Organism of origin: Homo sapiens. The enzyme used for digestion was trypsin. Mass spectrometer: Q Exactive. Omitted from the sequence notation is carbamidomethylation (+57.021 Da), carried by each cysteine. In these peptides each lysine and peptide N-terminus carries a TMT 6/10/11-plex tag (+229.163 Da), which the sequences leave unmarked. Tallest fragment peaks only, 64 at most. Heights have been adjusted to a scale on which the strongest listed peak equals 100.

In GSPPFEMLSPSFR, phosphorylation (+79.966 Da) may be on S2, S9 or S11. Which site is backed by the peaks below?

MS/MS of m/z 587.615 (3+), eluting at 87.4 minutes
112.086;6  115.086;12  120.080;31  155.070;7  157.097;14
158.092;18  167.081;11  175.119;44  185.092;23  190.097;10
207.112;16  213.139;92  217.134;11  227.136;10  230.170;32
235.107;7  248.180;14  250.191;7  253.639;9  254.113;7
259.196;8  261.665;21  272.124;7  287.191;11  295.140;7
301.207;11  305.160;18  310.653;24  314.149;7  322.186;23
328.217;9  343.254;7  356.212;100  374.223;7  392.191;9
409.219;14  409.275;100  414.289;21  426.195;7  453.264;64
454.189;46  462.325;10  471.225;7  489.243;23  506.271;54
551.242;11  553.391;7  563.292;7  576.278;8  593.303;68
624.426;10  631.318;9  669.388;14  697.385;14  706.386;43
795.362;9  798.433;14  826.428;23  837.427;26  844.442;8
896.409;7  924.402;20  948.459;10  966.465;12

A fit to b2 at 454.189, y5 at 593.303 and y6 at 706.386 is obtained with S2 and not with S9. The ion evidence from b2 at 454.189, y4 at 506.271 and y5 at 593.303 matches a modified S2 and not a modification on S11. The modification lies on S2, hence GS(+79.97)PPFEMLSPSFR.

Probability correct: 99%
Peak assignments: 112.086: imm. R-17 | 120.080: imm. F | 157.097: SP-28 internal | 158.092: y1-17 | 167.081: SP-18 internal | 175.119: y1 | 185.092: SP internal | 207.112: SF-28 internal | 230.170: whole tag | 235.107: SF internal | 253.639: y4^2 | 254.113: SPS-18 internal | 259.196: a1 | 272.124: SPS internal | 287.191: b1 | 305.160: y2-17 | 322.186: y2 | 356.212: b2-98 | 392.191: y3-17 | 409.219: y3 | 426.195: a2 | 453.264: b3-98 | 454.189: b2 | 471.225: PPFE internal | 489.243: y4-17 | 506.271: y4 | 551.242: b3 | 576.278: y5-17 | 593.303: y5 | 697.385: b5-98 | 706.386: y6 | 795.362: b5 | 826.428: b6-98 | 837.427: y7 | 896.409: a6 | 924.402: b6 | 948.459: y8-18 | 966.465: y8